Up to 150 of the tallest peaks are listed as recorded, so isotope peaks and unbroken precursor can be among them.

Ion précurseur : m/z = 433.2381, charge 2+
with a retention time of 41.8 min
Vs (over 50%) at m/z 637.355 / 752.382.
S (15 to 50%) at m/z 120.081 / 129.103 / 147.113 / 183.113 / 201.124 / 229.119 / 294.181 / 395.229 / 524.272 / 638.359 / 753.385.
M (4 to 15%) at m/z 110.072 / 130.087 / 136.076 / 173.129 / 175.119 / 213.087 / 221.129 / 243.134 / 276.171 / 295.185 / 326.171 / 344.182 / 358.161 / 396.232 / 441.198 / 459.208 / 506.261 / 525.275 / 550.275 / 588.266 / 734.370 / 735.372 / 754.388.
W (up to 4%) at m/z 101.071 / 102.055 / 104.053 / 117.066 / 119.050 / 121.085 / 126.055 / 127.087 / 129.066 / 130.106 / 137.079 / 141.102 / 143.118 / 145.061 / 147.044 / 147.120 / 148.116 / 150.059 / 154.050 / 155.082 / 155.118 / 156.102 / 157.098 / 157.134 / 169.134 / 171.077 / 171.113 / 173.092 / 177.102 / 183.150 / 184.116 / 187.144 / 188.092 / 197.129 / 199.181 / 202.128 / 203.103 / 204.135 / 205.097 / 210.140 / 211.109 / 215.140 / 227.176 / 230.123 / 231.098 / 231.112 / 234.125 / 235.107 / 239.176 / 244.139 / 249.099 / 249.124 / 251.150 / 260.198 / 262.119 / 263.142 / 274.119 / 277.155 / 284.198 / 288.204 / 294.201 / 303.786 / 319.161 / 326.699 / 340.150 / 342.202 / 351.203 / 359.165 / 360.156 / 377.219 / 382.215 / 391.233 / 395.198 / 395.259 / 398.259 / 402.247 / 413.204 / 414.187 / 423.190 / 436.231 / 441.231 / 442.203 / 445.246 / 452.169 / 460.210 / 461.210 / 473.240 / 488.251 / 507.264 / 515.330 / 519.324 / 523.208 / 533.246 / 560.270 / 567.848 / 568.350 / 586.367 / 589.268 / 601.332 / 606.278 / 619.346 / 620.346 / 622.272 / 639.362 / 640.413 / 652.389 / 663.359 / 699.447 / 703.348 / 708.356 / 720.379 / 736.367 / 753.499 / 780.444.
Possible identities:
- IDLETFK (99%)
Calculated mass: 864.4593 Da | Mass error: +2.7 ppm | Precursor neutral mass: 864.462 Da
Assigned peaks: y1+ +K (147.113); y2+ +F (294.181); y3+ +T (395.229); y4+ +E (524.272); y5+ +L (637.355); y6+ +D (752.382); b2+ +ID (229.119); b3+ +L (342.202); y1-H2O+ (129.103); y1-NH3+ (130.087); y2-H2O+ (276.171); y2-NH3+ (277.155); y3-H2O+ (377.219); y4-H2O+ (506.261); y5-H2O+ (619.346); y6-H2O+ (734.370); b2-H2O+ (211.109); a2+ (201.124); internal ET-CO (203.103); internal ET-H2O (213.087); internal LE-CO (215.140); internal TF-CO (221.129); internal ET (231.098); internal TF-H2O (231.112); internal LE (243.134); internal TF (249.124); internal LET-H2O (326.171); internal DLE-H2O (340.150); internal LET (344.182); internal DLE (358.161); internal DLET (459.208); imm(E) (102.055); imm(F) (120.081); imm(F) iso1 (121.085); y1-H2O+ iso1 (130.106); y1+ iso1 (148.116); a2+ iso1 (202.128); b2+ iso1 (230.123); internal LE iso1 (244.139); y2+ iso1 (295.185); internal DLE iso1 (359.165); y3+ iso1 (396.232); internal DLET iso1 (460.210); internal DLET iso2 (461.210); y4-H2O+ iso1 (507.264); y4+ iso1 (525.275); y5-H2O+ iso1 (620.346); y5+ iso1 (638.359); y5+ iso2 (639.362); y6-H2O+ iso1 (735.372); y6+ iso1 (753.385); y6+ iso2 (754.388)
Likely interfering peptide: FGINGFGR [z=2] - y1+ (175.119); b2+ (205.097); y4+ (436.231); y5+ (550.275); y6+ (663.359); y7+ (720.379)

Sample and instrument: In terms of species, the sample is from Actinia fragacea. Recorded for this sample: extract: SDT buffer protein extract, trypsin digest. Enzyme: trypsin. Fragmentation was carried out by HCD, with Q Exactive HF as the instrument.